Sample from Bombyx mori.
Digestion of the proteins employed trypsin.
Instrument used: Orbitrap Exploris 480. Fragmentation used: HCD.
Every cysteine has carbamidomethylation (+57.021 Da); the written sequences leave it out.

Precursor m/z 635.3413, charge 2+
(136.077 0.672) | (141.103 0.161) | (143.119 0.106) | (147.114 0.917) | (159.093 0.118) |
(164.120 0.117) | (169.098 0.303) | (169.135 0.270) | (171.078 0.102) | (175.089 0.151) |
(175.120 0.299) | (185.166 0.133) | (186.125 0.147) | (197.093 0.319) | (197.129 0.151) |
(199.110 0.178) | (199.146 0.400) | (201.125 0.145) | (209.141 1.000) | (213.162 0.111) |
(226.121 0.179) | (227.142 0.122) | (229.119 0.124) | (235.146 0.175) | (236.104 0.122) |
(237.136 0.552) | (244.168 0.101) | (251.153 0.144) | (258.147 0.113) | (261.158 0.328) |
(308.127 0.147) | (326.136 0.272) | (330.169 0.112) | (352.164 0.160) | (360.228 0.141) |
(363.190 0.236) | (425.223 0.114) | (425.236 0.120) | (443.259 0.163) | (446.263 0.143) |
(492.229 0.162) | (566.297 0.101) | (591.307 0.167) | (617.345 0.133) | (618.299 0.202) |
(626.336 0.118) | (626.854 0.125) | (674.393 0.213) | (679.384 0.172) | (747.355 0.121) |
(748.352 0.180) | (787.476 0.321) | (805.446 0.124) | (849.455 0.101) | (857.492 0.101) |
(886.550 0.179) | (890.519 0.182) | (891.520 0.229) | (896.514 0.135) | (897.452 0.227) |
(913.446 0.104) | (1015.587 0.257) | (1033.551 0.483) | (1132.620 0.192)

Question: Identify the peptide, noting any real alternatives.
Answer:
1. HVDITIVESEK | 0.99

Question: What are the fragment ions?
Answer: 209.141 (a2+); 147.114 (y1+); 237.136 (b2+); 1033.551 (y9+); 363.190 (y3+); 1132.620 (y10+); 679.384 (b6+); 591.307 (y5+); 492.229 (y4+); 352.164 (b3+); 626.336 (precursor-H2O++); 258.147 (y2-H2O+); 330.169 (int. DIT); 566.297 (b5+)

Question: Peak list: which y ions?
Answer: y1, y3, y4, y5, y9 and y10.

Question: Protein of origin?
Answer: PX domain-containing protein (A0A8R2DNT8), residues 32 to 42.

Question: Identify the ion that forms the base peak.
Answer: m/z 209.141 is labelled a2+, which refers to the first 2 residues (HV), charge 1+, minus CO.